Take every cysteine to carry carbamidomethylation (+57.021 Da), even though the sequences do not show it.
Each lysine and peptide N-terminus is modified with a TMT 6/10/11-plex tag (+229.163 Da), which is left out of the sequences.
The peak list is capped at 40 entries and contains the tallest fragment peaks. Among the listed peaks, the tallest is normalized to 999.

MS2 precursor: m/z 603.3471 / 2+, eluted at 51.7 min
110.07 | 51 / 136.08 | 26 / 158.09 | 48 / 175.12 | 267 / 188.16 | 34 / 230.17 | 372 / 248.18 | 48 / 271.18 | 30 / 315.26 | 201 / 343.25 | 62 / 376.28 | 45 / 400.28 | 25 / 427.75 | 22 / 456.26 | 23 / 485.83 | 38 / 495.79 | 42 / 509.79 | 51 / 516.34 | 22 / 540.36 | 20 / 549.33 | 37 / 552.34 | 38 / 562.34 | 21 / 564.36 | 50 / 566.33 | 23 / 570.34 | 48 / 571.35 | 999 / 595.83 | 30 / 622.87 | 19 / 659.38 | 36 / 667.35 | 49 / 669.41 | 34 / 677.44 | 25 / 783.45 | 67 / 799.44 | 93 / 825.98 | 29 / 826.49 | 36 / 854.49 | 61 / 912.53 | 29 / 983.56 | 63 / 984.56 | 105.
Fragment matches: y_1-NH3 158.09, y_1 175.12, tag ion 230.17, y_2-NH3 271.18, a_1 315.26, b_1 343.25, b_2 400.28, y_4-NH3 456.26, b_4-CH4SO 570.34, p-CH4SO^2+ 571.35, y_6 659.38, b_5-CH4SO 669.41, b_6-CH4SO 783.45, y_8-CH4SO 799.44, b_7-CH4SO 854.49
Interpretation: IGM(ox)SVNALR - 0.99
Modifications: oxidation on M3
Elemental formula: C48[13C]4H93N14[15N]O15S
Monoisotopic mass: 1204.6801 Da
Error: -0.4 ppm
Intensity explained: 71%
Cleavages seen: 4 of 8
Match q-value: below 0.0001
Taxon: Mus musculus
Neutral mass: 1204.680 Da
Residues the ladder does not order: S4-L8

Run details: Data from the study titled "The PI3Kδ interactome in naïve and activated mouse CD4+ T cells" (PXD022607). Sample species: Mus musculus. Recorded for this sample: material: CD4+ T cell blasts; extract: streptavidin affinity purification; mixed: p110δ-AviTag vs control pull-down, unstimulated vs TCR-stimulated. Cleaved with trypsin. Setup: Q Exactive Plus, HCD.